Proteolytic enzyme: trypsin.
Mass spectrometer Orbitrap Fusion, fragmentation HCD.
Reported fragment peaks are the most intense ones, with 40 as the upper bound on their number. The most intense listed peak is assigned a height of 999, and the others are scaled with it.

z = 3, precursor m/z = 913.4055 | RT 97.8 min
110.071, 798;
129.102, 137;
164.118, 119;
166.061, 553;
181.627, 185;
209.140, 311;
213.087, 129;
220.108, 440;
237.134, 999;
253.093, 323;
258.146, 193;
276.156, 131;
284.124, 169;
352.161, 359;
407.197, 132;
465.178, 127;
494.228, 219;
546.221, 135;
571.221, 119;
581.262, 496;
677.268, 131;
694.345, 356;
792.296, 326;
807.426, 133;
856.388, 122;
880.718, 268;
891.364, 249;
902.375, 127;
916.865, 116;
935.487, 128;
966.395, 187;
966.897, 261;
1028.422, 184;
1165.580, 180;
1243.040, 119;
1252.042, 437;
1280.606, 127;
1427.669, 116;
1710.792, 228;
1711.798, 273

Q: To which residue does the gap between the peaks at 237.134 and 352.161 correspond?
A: Gap: 115.027 | Match: aspartate (D) | Residue mass: 115.027

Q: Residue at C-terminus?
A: Lysine (K).

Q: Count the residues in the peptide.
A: 23 residues in total.

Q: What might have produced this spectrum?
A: VHDYNFDHPDAFDTEQLLSSMEK (confidence 99%)

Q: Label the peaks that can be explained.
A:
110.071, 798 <immonium H>;
129.102, 137 <y1-H2O+>;
164.118, 119 <?>;
166.061, 553 <?>;
181.627, 185 <?>;
209.140, 311 <a2+>;
213.087, 129 <int PD>;
220.108, 440 <?>;
237.134, 999 <b2+>;
253.093, 323 <int HD>;
258.146, 193 <y2-H2O+>;
276.156, 131 <y2+>;
284.124, 169 <int PDA>;
352.161, 359 <b3+>;
407.197, 132 <y3+>;
465.178, 127 <?>;
494.228, 219 <y4+>;
546.221, 135 <int PDAFD>;
571.221, 119 <?>;
581.262, 496 <y5+>;
677.268, 131 <?>;
694.345, 356 <y6+>;
792.296, 326 <?>;
807.426, 133 <y7+>;
856.388, 122 <?>;
880.718, 268 <?>;
891.364, 249 <b7+>;
902.375, 127 <b15++>;
916.865, 116 <?>;
935.487, 128 <y8+>;
966.395, 187 <b16++>;
966.897, 261 <b16++ 13C>;
1028.422, 184 <b8+>;
1165.580, 180 <y10+>;
1243.040, 119 <y21-NH3++>;
1252.042, 437 <?>;
1280.606, 127 <y11+>;
1427.669, 116 <y12+>;
1710.792, 228 <y15+>;
1711.798, 273 <y15+ 13C>

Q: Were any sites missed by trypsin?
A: Zero missed sites.

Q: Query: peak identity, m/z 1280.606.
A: mz=1280.606; ion=y11+; description=the last 11 residues (DTEQLLSSMEK), charge 1+